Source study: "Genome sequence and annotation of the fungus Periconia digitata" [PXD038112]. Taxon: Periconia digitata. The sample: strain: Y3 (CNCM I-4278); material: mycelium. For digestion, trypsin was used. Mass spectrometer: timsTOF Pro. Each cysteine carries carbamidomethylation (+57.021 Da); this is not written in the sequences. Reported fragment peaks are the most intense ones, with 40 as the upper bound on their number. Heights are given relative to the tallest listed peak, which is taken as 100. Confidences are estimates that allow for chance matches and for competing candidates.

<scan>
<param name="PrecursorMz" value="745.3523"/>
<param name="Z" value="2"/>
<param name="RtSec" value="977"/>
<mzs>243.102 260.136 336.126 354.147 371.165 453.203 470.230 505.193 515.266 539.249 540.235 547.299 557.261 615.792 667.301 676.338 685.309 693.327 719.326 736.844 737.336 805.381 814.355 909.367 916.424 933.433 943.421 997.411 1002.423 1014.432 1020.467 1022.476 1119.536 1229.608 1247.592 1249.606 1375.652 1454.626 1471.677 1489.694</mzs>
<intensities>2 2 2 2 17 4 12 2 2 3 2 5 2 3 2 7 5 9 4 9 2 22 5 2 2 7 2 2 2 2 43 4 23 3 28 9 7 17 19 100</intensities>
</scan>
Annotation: 547.299 [y5], 676.338 [y6 +E], 805.381 [y7 +E], 933.433 [y8 +Q], 1020.467 [y9 +S], 1119.536 [y10 +V], 1247.592 [y11 +Q], 1375.652 [y12 +Q], 243.102 [b2 +NQ], 371.165 [b3 +Q], 470.230 [b4 +V], 557.261 [b5 +S], 685.309 [b6 +Q], 814.355 [b7 +E], 1014.432 [b9 +EA], 615.792 [y11-17^2+], 453.203 [b4-17], 539.249 [b5-18], 540.235 [b5-17], 667.301 [b6-18], 997.411 [b9-17], 736.844 [p-17^2+], 1489.694 [p]
Call: NQQVSQEEAMGLR
Confidence: near certain
Precursor mass error: -6.1 ppm
Backbone bonds with an ion: 9 of 12
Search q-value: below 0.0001
Protein: Cytochrome c oxidase assembly protein COX16, mitochondrial (PDIGIT_LOCUS13733, A0A9W4UPI7)
Protein positions: 63-75
Species: Periconia digitata
Observed mass: 1488.690 Da
Order taken from the database: M10-R13